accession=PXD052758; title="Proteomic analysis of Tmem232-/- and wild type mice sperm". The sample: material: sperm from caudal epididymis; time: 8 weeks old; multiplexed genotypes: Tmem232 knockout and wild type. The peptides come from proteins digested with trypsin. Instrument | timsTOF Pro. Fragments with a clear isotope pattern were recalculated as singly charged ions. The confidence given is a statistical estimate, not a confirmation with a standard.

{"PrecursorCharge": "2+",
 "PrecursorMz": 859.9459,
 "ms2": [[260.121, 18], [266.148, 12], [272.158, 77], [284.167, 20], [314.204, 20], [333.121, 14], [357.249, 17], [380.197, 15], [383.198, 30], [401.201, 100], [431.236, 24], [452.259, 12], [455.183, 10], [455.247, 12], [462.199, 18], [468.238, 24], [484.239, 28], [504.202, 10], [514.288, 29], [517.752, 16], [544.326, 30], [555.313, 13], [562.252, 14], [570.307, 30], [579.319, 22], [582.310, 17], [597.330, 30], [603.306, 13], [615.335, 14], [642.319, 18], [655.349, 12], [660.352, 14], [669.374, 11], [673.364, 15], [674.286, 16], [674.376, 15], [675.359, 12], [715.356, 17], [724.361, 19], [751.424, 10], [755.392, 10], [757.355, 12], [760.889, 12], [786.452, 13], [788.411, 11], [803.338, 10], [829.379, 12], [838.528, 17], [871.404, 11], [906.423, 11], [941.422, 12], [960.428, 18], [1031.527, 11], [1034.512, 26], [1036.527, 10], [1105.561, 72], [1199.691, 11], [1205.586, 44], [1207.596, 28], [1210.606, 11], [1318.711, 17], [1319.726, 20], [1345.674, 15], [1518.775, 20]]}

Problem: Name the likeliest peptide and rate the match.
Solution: SLAELTAC(+57.02)SIELFHK
Estimated probability: 0.99

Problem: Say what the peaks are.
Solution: {"y2": 284.17, "y3": 431.24, "y4": 544.33, "y5": 673.36, "y6": 786.45, "y10": 1205.59, "y10++": 603.31, "y12++": 724.36, "y13": 1518.78, "b3": 272.16, "b4": 401.20, "b5": 514.29, "b6": 615.34, "y5-H2O": 655.35, "y12-H2O++": 715.36, "b4-H2O": 383.20, "b6-H2O": 597.33, "int. TAC(+57.02)": 333.12}

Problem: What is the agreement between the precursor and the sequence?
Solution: Compared with the calculated m/z (859.9427), the error amounts to +3.7 ppm.

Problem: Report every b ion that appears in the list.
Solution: b3, b4, b5 and b6.

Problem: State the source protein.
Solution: Protein FAM114A2 (Fam114a2, Q8VE88), residues 377 to 391.